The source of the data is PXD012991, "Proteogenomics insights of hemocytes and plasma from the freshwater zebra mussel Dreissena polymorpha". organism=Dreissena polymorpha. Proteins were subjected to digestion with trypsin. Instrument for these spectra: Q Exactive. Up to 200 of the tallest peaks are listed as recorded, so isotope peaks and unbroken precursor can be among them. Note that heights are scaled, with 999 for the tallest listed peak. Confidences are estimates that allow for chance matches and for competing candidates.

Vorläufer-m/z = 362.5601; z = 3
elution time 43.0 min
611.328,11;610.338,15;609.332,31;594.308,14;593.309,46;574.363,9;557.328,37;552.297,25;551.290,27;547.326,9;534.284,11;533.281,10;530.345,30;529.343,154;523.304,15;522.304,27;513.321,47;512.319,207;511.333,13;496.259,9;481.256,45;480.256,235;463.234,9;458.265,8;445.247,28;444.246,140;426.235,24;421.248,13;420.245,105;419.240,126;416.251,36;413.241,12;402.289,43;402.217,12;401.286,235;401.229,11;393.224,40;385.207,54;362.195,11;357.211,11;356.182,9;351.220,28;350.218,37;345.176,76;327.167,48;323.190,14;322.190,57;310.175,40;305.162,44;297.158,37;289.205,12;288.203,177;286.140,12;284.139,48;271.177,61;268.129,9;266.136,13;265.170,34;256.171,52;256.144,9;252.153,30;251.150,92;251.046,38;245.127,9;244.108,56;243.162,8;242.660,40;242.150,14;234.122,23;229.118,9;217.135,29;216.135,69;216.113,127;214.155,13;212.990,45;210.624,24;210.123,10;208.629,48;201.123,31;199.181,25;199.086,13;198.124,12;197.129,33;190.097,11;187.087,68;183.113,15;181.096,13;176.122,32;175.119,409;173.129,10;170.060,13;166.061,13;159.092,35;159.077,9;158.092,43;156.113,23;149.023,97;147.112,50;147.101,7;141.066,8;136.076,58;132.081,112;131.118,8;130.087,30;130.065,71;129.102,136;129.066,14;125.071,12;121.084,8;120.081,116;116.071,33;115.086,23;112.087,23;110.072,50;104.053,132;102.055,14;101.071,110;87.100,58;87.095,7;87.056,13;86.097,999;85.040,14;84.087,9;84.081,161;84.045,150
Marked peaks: y1 = 175.119, y2 = 288.203, y3 = 401.286, y4 = 529.343, b2 = 216.135, b3 = 345.176, b4 = 444.246, b5 = 557.328, y1-17 = 158.092, y2-17 = 271.177, y4-18 = 511.333, y4-17 = 512.319, b2-18 = 198.124, b3-18 = 327.167, b4-18 = 426.235, a4 = 416.251, internal EV-28 = 201.123, internal LQ-28 = 214.155, internal EV = 229.118, internal LQ = 242.150, internal KEV = 357.211, imm E-18 = 84.045, imm K-17 = 84.081, imm L/I = 86.097, imm Q = 101.071, imm E = 102.055, imm R-17 = 112.087, imm L/I+i = 87.100, y1+i = 176.122, y2+i = 289.205, y3+i = 402.289, b4+i = 445.247, y4-17+i = 513.321, y4+i = 530.345
Candidate sequences:
- SKEVLQILR (0.99)
Monoisotopic mass: 1084.6604 Da
Precursor mass error: -1.8 ppm
Share of listed intensity explained: 52%
Backbone bonds with an ion: 7 of 8
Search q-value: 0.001
Protein match: U5 small nuclear ribonucleoprotein 200 kDa helicase (DPMN_166285, A0A9D4EYC9)
Organism: Dreissena polymorpha
Neutral mass: 1084.658 Da
Residues whose order the peaks leave open: S1-K2